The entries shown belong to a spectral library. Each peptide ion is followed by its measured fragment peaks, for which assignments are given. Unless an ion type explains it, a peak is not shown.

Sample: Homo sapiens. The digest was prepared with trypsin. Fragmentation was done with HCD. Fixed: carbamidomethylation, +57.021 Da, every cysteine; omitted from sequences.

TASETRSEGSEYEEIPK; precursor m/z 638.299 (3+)
[102.055 7] immonium E
[129.102 12] y1-H2O
[130.087 2] y1-NH3
[136.076 15] immonium Y
[145.097 100] a2
[147.113 10] y1
[173.092 43] b2
[189.087 2] internal SE-CO
[199.071 2] internal SE-H2O
[217.082 4] internal SE
[226.155 16] y2-H2O
[242.112 1] b3-H2O
[244.165 78] y2
[259.092 2] internal EE
[260.125 2] b3
[293.112 4] internal EY
[357.249 6] y3
[422.156 5] internal EYE
[474.229 2] internal SETR
[486.291 4] y4
[559.243 1] b11-H2O^2
[559.745 2] b11-H2O^2 iso1
[615.334 2] y5
[632.296 7] parent-H2O^3
[705.290 1] b13-H2O^2
[762.866 9] y13^2
[763.363 10] y13^2 iso1
[778.397 9] y6
[827.385 10] y14^2
[861.891 5] y15-H2O^2
[862.383 6] b8
[870.899 64] y15^2
[897.404 2] y16-H2O^2
[906.417 10] y16^2
Estimated confidence: firm

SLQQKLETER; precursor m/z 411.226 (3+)
[101.071 6] immonium Q
[102.056 2] immonium E
[173.129 100] a2
[175.119 16] y1
[201.124 13] b2
[257.124 2] internal QQ
[301.188 6] a3
[304.162 4] y2
[388.220 7] y6^2
[405.209 17] y3
[443.243 12] y7-H2O^2
[443.736 14] y7-NH3^2
[452.247 2] y7^2
[507.273 67] y8-H2O^2
[507.767 75] y8-NH3^2
[516.282 8] y8^2
[534.252 23] y4
[572.820 4] y9^2
[647.335 22] y5
[775.431 13] y6
Estimated confidence: firm

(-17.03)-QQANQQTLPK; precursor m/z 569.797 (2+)
[84.045 10] a1
[84.081 12] immonium K-NH3
[86.097 32] immonium L/I
[87.056 3] immonium N
[101.071 10] immonium Q
[129.102 26] y1-H2O
[130.086 12] y1-NH3
[147.113 29] y1
[186.088 3] internal AN
[212.102 10] a2
[215.139 3] internal TL
[226.155 8] y2-H2O
[240.098 47] b2
[244.166 100] y2
[311.133 14] b3
[357.251 11] y3
[425.177 4] b4
[458.297 8] y4
[536.206 4] b5-NH3
[553.237 16] b5
[561.276 8] parent-NH3^2
[586.356 9] y5
[714.411 15] y6
[764.331 16] b7-H2O
[828.453 12] y7
[882.475 3] y8-NH3
Estimated confidence: firm

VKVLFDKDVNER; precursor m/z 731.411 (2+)
[120.081 6] immonium F
[175.119 38] y1
[185.165 8] internal VL-CO
[187.108 6] internal DV-CO
[213.160 11] internal VL
[215.104 10] internal DV
[228.171 61] b2
[309.230 6] b3-H2O
[327.241 37] b3
[341.257 17] internal KVL
[440.325 6] b4
[511.751 17] y8^2
[517.266 43] y4
[568.292 25] y9^2
[617.828 51] y10^2
[618.329 57] y10^2 iso1
[632.305 28] y5
[681.877 20] y11^2
[702.425 17] b6
[760.393 47] y6
[875.414 57] y7
[1022.493 94] y8
[1135.580 100] y9
[1234.642 48] y10
Estimated confidence: firm

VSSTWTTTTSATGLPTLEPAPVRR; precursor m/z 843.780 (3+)
[175.118 25] y1
[187.108 16] b2
[187.144 5] internal TL-CO
[199.107 4] internal PT
[215.139 5] internal TL
[256.129 14] b3-H2O
[288.135 4] internal TW
[357.176 5] b4-H2O
[543.257 7] b5-H2O
[695.428 17] y6
[739.431 6] y14^2
[782.943 18] y15^2
[833.460 31] y16^2
[883.991 41] y17^2
[934.515 55] y18^2
[976.027 8] y19-H2O^2
[985.039 100] y19^2
[1069.063 4] y20-H2O^2
[1069.573 7] y20-NH3^2
[1078.081 26] y20^2
[1078.580 45] y20^2 iso1
[1118.630 7] y10-NH3
[1128.606 5] y21^2
[1135.654 14] y10
[1172.119 17] y22^2
[1215.627 22] y23^2
Estimated confidence: firm